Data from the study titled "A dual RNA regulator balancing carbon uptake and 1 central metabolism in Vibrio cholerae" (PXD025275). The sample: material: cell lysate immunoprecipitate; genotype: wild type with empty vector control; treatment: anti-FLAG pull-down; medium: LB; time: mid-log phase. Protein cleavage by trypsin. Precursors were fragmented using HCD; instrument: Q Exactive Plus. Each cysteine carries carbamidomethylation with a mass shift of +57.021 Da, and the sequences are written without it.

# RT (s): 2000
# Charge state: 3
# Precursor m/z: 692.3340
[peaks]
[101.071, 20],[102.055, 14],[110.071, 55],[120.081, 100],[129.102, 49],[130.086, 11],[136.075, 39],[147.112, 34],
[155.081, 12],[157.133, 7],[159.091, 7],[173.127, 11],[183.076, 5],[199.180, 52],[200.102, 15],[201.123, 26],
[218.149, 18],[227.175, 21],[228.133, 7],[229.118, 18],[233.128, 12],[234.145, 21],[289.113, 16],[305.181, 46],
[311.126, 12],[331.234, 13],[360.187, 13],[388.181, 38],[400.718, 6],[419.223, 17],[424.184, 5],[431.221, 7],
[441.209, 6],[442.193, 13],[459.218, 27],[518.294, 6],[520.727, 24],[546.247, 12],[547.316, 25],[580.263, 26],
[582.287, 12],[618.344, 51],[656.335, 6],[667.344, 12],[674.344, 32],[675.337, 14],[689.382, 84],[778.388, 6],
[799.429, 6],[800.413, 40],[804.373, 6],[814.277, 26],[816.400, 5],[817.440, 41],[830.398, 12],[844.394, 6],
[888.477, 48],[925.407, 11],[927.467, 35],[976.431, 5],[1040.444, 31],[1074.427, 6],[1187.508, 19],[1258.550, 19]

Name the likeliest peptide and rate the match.
ILNQHGDM(ox)DFAQAASELAK
Match confidence: high
Other possibilities: n/a

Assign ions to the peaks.
Imm-F = 120.081, y7 = 689.382, Imm-H = 110.071, a2 = 199.180, y6 = 618.344, y1-H2O = 129.102, y9 = 888.477, y8 = 817.440, y8-NH3 = 800.413, y1 = 147.112, b9 = 1040.444, y2-NH3 = 201.123, b9^2+ = 520.727, b2 = 227.175, Imm-Q = 101.071, b10 = 1187.508, b11 = 1258.550, y2 = 218.149, int. AQ = 200.102, Imm-E = 102.055, y3 = 331.234, y1-NH3 = 130.086, int. LN = 228.133, y8-H2O = 799.429, b7 = 778.388

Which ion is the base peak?
The identity of the m/z 120.081 peak is Imm-F: the immonium ion of phenylalanine.

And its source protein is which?
ATP synthase epsilon chain (atpC, Q9KNH6), residues 107 to 125.

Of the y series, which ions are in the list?
y1, y2, y3, y6, y7, y8 and y9.